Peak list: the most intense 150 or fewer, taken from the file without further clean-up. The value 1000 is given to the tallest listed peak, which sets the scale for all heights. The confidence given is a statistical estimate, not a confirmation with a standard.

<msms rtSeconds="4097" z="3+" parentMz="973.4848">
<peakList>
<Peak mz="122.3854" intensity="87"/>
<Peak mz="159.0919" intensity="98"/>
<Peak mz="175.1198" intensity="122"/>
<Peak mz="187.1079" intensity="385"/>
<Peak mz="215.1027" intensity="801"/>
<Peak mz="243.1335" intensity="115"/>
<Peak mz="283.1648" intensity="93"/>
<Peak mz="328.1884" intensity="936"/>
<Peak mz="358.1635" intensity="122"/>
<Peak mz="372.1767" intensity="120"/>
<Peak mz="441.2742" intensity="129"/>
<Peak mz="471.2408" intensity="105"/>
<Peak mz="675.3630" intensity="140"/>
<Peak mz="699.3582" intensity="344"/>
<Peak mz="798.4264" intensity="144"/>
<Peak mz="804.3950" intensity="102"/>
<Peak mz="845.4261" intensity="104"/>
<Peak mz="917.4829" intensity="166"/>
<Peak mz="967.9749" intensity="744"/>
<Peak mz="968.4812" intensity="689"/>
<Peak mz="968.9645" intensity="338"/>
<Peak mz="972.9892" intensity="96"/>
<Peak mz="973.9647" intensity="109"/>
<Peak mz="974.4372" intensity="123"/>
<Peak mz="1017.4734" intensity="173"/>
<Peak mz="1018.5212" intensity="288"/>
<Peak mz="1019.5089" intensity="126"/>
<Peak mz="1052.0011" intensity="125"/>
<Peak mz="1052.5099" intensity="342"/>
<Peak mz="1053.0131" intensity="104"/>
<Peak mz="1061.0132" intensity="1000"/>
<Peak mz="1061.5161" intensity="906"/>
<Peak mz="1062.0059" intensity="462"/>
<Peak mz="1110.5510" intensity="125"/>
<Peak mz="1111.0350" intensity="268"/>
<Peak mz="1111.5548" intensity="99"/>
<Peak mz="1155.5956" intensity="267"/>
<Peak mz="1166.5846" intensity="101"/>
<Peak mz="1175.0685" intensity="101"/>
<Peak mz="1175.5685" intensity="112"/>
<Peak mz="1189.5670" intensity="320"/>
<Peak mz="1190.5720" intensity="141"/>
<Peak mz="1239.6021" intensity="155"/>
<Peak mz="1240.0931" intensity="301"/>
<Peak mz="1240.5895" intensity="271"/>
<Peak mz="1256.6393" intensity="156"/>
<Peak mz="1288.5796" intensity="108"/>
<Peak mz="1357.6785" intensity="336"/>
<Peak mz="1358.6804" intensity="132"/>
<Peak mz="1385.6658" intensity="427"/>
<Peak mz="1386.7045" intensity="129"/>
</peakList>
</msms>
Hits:
- DVLLEEVWGYNSGVTTHTLETHVYR 99%
Modifications: none | Chemical formula: C131H196N34O42 | Calculated monoisotopic mass: 2917.4246 Da | Mass error: +2.7 ppm | Cleavages seen: 15 of 24 | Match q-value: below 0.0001 | Taxon: Brucella abortus | Precursor neutral mass: 2917.433 Da | Residues the ladder does not order: D1-V2, G9-V14, T21-Y24
Fragment annotation:
1061.0132,y18^2+
328.1884,b3
1061.5161,y18^2+ isotope
215.1027,b2
967.9749,y17^2+
968.4812,y17^2+ isotope
187.1079,a2
699.3582,b6
1052.5099,y18-17^2+
1357.6785,y11
1240.0931,y21^2+ isotope
1018.5212,y8
1240.5895,y21^2+ 2nd isotope
1155.5956,y9
917.4829,y7
1256.6393,y10
1239.6021,y21^2+
798.4264,b7
675.3630,y5
1358.6804,y11 isotope
441.2742,b4
1052.0011,y18-18^2+
1110.5510,y19^2+
175.1198,y1
358.1635,internal EEV
372.1767,internal LEE
243.1335,internal LE
1175.5685,y20^2+ isotope
1053.0131,y18-17^2+ isotope
804.3950,y6
1175.0685,y20^2+
159.0919,imm W

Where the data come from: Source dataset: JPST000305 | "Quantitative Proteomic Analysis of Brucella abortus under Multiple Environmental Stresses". Taxon: Brucella abortus. Sample details: strain: 104-M; material: cells. Proteolytic enzyme: trypsin. Data acquired on Q Exactive.